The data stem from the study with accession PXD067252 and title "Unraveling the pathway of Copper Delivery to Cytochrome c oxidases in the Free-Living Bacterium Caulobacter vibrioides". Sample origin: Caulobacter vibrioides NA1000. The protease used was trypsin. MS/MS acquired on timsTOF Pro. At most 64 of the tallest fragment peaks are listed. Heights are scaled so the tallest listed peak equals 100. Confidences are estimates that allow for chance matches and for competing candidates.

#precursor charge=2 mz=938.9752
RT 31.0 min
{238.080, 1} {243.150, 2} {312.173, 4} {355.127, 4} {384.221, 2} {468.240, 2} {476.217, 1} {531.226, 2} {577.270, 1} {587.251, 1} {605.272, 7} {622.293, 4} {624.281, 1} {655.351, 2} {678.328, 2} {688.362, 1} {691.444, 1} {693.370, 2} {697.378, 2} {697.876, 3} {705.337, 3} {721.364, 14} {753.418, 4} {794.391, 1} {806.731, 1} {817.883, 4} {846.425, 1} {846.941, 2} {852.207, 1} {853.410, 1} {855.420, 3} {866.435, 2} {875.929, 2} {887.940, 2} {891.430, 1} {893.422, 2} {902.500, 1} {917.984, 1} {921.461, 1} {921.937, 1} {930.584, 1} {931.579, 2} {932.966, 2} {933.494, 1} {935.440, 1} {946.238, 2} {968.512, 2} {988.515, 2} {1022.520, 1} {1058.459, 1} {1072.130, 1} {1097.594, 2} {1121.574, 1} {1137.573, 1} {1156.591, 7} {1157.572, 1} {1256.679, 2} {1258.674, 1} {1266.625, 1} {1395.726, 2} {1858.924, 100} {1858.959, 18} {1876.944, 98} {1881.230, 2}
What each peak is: [(312.173, "y2 +HR"), (855.420, "y7"), (968.512, "y8 +I"), (1156.591, "y10 +ST"), (753.418, "y13++ +LHV"), (846.425, "y15++ +AD"), (622.293, "b6"), (721.364, "b7 +V"), (1022.520, "b10 +STI"), (688.362, "y12-NH3++"), (866.435, "y16-NH3++"), (355.127, "b4-NH3"), (605.272, "b6-NH3"), (891.430, "b9-H2O"), (693.370, "a7"), (1876.944, "precursor")]
Leading candidate: QGADLHVSTINQMVAHR, probable
Modifications: none
Chemical formula: C78H129N27O25S
Theoretical neutral mass: 1875.9374 Da
Precursor mass error: -0.8 ppm
Protein match: Aminotransferase class I family protein (CCNA_02244, A0A0H3C9C3)
Location: 292-308
Species: Caulobacter vibrioides
Residues the ladder does not order: Q1-G2, A3-D4, L5-H6, S8-T9, N11-A15, H16-R17